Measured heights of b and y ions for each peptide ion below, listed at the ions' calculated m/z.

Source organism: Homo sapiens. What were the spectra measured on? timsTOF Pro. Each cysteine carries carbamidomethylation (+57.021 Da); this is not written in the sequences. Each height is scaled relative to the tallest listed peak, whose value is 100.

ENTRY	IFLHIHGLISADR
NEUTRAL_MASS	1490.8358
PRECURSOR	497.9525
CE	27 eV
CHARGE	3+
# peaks
448.215 [91] y(4)
511.303 [28] b(4)
559.807 [43] y(10)++
561.299 [50] y(5)
616.349 [46] y(11)++
674.383 [65] y(6)
689.883 [46] y(12)++
731.405 [37] y(7)
818.467 [42] b(7)
868.464 [100] y(8)
1118.607 [41] y(10)

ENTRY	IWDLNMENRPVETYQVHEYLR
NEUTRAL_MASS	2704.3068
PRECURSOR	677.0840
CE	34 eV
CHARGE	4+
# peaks
226.137 [31] y(3)++
359.188 [68] y(5)++
408.722 [75] y(6)++
415.198 [53] b(3)
451.266 [58] y(3)
472.751 [59] y(7)++
580.309 [57] y(4)
604.807 [86] y(9)++
635.306 [33] b(10)++
717.368 [80] y(5)
767.388 [83] y(12)++
816.436 [42] y(6)
902.460 [60] y(14)++
944.495 [27] y(7)
966.982 [52] y(15)++
994.980 [60] b(16)++
1032.502 [70] y(16)++
1089.523 [81] y(17)++
1107.558 [57] y(8)
1146.066 [44] y(18)++
1203.579 [100] y(19)++
1208.606 [16] y(9)
1337.648 [43] y(10)
1533.770 [16] y(12)

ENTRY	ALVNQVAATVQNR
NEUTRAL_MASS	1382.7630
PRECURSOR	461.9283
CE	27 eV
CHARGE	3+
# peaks
284.197 [64] b(3)
417.220 [100] y(3)
516.289 [65] y(4)
526.298 [51] b(5)
617.337 [37] y(5)
625.367 [80] b(6)
688.374 [78] y(6)
759.411 [65] y(7)
858.479 [90] y(8)

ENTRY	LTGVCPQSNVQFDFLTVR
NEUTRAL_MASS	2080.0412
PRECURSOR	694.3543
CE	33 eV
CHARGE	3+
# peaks
371.229 [87] b(4)
375.235 [47] y(3)
488.319 [56] y(4)
513.274 [89] y(8)++
531.260 [41] b(5)
628.312 [46] b(6)
635.388 [98] y(5)
750.414 [56] y(6)
756.371 [63] b(7)
775.902 [73] y(13)++
897.483 [15] y(7)
957.446 [40] b(9)
1025.542 [100] y(8)
1056.514 [34] b(10)
1124.610 [31] y(9)
1184.573 [57] b(11)
1238.653 [75] y(10)
1325.685 [49] y(11)

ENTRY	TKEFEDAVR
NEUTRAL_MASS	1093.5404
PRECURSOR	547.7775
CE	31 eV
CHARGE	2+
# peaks
345.224 [18] y(3)
359.193 [63] b(3)
460.251 [31] y(4)
589.294 [29] y(5)
736.362 [50] y(6)
821.368 [18] b(7)
865.405 [100] y(7)
993.500 [21] y(8)

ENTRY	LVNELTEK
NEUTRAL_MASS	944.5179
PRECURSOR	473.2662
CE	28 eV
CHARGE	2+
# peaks
276.155 [40] y(2)
377.203 [33] y(3)
490.287 [33] y(4)
619.330 [17] y(5)
733.373 [100] y(6)
832.441 [30] y(7)

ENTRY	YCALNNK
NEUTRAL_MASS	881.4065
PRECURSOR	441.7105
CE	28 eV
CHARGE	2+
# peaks
324.101 [40] b(2)
375.199 [31] y(3)
395.138 [41] b(3)
488.283 [27] y(4)
508.222 [29] b(4)
559.320 [42] y(5)
719.350 [100] y(6)

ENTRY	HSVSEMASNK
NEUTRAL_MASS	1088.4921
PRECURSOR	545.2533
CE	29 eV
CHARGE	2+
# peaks
225.098 [100] b(2)
540.241 [60] b(5)
550.265 [46] y(5)
671.282 [43] b(6)
742.319 [44] b(7)
766.340 [40] y(7)
829.351 [22] b(8)
865.408 [25] y(8)
952.440 [41] y(9)

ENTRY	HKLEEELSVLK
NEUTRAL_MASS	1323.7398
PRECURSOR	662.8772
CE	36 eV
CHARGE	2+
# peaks
559.381 [75] y(5)
688.424 [38] y(6)
766.373 [82] b(6)
817.467 [50] y(7)
946.509 [100] y(8)
966.489 [47] b(8)
1059.593 [60] y(9)
1065.557 [89] b(9)
1187.688 [29] y(10)

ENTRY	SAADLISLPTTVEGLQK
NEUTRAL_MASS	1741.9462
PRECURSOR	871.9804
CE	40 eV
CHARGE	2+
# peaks
275.171 [33] y(2)
345.140 [19] b(4)
445.277 [55] y(4)
458.225 [100] b(5)
571.309 [53] b(6)
658.341 [18] b(7)
673.388 [49] y(6)
771.425 [38] b(8)
875.483 [8] y(8)
972.536 [53] y(9)
1070.573 [31] b(11)
1085.620 [13] y(10)
1172.652 [73] y(11)
1285.736 [49] y(12)

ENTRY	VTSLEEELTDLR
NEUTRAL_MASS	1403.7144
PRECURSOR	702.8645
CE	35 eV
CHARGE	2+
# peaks
288.203 [100] y(2)
403.230 [79] y(3)
530.282 [63] b(5)
617.362 [82] y(5)
746.404 [19] y(6)
875.447 [59] y(7)
1004.490 [83] y(8)
1117.526 [62] b(10)
1117.573 [52] y(9)
1204.606 [84] y(10)
1305.653 [26] y(11)